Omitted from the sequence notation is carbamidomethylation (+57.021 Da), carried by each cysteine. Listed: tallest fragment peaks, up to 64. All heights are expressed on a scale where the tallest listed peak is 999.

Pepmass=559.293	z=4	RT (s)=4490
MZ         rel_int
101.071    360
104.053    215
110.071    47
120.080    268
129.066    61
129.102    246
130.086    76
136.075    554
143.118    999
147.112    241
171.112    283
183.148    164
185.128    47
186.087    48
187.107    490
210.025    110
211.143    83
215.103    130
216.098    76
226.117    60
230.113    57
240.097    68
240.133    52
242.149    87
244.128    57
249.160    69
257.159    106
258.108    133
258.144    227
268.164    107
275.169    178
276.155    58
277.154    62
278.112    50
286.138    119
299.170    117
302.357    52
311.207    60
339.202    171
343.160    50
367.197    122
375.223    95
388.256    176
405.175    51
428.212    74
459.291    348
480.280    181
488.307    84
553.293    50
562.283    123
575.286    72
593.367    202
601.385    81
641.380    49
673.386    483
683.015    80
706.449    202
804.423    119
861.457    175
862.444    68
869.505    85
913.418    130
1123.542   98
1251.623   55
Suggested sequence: GIQEFLDKVSQQGMDVALQK 99%
Modified residues: none
Intensity explained: 62%
Cleavages seen: 10 of 19
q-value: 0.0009
Neutral mass: 2233.143 Da
Annotation:
143.12: a2
187.11: int(VS)
673.39: y6
101.07: imm Q
459.29: y4
171.11: b2
120.08: imm F
129.10: y1-H2O
147.11: y1
258.14: y2-NH3
104.05: imm M
275.17: y2
388.26: y3
258.11: int(QE)
215.10: int(DV)
804.42: y7
286.14: int(DVA)
299.17: b3
257.16: y2-H2O
242.15: int(IQ)
216.10: int(SQ)
130.09: y1-NH3
428.21: b4
575.29: b5
240.10: int(QE-H2O)
244.13: int(DK)
230.11: int(QE-CO)
405.18: int(QEF)
186.09: int(QG)
185.13: int(AL)

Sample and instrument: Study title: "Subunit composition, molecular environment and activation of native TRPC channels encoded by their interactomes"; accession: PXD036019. Species listed for the study: Mus musculus and Rattus norvegicus. Conditions of this sample: material: brain plasma membrane-enriched fraction; genotype: TRPC1 knockout; treatment: affinity purification with anti-TRPC1 antibodies (1A+1B); extract: solubilised in ComplexioLyte CL-91. The digesting enzyme was trypsin.